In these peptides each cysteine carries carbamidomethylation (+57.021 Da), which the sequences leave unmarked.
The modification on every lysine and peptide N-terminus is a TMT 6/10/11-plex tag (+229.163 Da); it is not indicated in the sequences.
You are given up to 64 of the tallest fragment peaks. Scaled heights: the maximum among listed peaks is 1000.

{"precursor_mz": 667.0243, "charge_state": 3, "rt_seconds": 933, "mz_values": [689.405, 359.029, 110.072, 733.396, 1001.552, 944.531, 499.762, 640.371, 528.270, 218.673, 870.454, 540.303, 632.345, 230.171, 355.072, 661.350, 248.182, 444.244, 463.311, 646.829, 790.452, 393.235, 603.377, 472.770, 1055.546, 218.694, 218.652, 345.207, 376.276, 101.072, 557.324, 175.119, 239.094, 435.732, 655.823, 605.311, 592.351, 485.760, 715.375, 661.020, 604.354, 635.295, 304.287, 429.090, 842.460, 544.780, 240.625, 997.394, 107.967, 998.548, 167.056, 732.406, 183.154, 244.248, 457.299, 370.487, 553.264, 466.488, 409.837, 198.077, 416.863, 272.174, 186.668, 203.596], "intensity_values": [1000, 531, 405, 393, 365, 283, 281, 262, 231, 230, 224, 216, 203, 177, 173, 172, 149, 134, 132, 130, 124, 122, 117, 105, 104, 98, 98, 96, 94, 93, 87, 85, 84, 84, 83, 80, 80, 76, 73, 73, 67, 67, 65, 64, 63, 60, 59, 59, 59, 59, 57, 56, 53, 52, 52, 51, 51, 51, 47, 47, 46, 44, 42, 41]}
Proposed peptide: VSSETHQGPGTPESK (99%)
Chemical formula: C79[13C]8H141N21[15N]2O30
Calculated monoisotopic mass: 1998.0424 Da
Error: +4.3 ppm
Explained intensity: 59%
Backbone bonds with an ion: 10 of 14
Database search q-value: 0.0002
From protein: Nuclear mitotic apparatus protein 1 (Numa1, F1LW91)
Residues: 1984-1998
Taxon: Rattus norvegicus
Neutral mass: 1998.051 Da
Order taken from the database: V1-E4, P9-G10
Assignments: 101.072 = imm Q; 110.072 = imm H; 230.171 = tag ion; 345.207 = y4++; 376.276 = y1; 435.732 = b6++; 463.311 = y2; 472.770 = y7++; 499.762 = b7++; 528.270 = b8++; 592.351 = y3; 604.354 = a4; 605.311 = b10++; 632.345 = b4; 646.829 = b11-H2O++; 655.823 = b11++; 661.020 = precursor-H2O+++; 661.350 = precursor-NH3+++; 689.405 = y4; 715.375 = b5-H2O; 733.396 = b5; 790.452 = y5; 842.460 = a6; 870.454 = b6; 944.531 = y7; 1001.552 = y8; 1055.546 = b8

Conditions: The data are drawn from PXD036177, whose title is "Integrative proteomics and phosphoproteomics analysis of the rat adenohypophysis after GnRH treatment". Source species: Rattus norvegicus. Sample conditions: material: adenohypophysis; multiplexed conditions: negative control and GnRH (gonadorelin) treated. Proteolytic enzyme: trypsin. How were the spectra acquired? On Q Exactive HF, using HCD.